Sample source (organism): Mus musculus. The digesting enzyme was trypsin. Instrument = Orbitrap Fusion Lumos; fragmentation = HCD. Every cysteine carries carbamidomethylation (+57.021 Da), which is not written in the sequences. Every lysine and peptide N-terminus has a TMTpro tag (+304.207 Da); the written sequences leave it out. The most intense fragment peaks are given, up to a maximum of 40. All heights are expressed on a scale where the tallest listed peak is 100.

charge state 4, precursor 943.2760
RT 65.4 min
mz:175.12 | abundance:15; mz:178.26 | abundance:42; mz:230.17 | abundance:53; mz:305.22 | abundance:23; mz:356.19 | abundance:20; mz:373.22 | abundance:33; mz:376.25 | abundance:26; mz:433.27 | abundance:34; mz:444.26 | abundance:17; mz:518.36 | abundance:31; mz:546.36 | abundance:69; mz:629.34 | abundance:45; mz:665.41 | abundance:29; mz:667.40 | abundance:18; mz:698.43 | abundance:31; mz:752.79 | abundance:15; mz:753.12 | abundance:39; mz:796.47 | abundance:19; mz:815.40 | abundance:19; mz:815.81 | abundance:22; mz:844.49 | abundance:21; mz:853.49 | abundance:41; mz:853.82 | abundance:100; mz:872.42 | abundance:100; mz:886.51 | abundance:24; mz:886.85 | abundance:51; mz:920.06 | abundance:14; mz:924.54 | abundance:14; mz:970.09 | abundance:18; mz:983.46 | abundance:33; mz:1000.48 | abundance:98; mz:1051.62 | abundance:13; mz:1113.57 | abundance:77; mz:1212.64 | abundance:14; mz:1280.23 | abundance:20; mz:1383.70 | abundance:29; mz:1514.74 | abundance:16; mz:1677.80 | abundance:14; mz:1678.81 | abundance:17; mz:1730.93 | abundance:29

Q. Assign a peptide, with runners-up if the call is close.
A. {"AGIPKEEVKEVYMGNVIQGGEGQAPTR": "very strong"}

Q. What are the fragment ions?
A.
mz,ion
853.82,b15 3+ isotope
872.42,y9
1000.48,y10
1113.57,y11
546.36,b3
886.85,b16 3+ isotope
629.34,y6
853.49,b15 3+
753.12,b12 3+ isotope
433.27,b2
373.22,y3
983.46,y10-NH3
698.43,b11 3+
518.36,a3
665.41,b10 3+
1383.70,y14
376.25,b1
886.51,b16 3+
305.22,intact tag
356.19,y3-NH3
796.47,b13 3+
815.40,y8
667.40,b7 2+
444.26,y4
1678.81,y16 isotope
1514.74,y15
175.12,y1
752.79,b12 3+
1677.80,y16
1212.64,y12